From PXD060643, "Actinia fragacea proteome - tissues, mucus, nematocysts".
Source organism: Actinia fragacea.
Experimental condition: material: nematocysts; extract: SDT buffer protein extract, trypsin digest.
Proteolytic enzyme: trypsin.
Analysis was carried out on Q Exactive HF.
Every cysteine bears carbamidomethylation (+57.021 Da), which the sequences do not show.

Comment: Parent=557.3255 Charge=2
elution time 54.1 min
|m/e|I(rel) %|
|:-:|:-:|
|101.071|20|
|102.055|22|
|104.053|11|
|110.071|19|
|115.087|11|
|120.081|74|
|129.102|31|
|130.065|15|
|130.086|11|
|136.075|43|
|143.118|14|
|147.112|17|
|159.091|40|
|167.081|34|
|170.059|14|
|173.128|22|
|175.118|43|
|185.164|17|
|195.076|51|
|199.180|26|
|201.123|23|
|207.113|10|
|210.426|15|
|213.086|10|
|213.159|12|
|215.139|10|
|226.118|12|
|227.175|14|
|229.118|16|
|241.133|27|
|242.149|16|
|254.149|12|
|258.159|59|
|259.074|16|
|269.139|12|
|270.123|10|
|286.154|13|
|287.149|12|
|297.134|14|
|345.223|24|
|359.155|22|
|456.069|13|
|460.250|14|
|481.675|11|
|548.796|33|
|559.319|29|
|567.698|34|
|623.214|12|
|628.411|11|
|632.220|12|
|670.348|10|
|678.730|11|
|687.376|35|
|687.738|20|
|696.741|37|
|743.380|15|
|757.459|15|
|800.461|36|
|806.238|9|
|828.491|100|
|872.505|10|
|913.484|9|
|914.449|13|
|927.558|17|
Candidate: WVAEQLVIR (0.99)
PTMs: none
Chemical formula: C52H84N14O13
Share of listed intensity explained: 24%
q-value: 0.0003
Peak labels: y1 = 175.118 | y5 = 628.411 | y6 = 757.459 | y7 = 828.491 | y8 = 927.558 | b2 = 286.154 | a2 = 258.159 | imm. Q = 101.071 | imm. E = 102.055 | imm. W = 159.091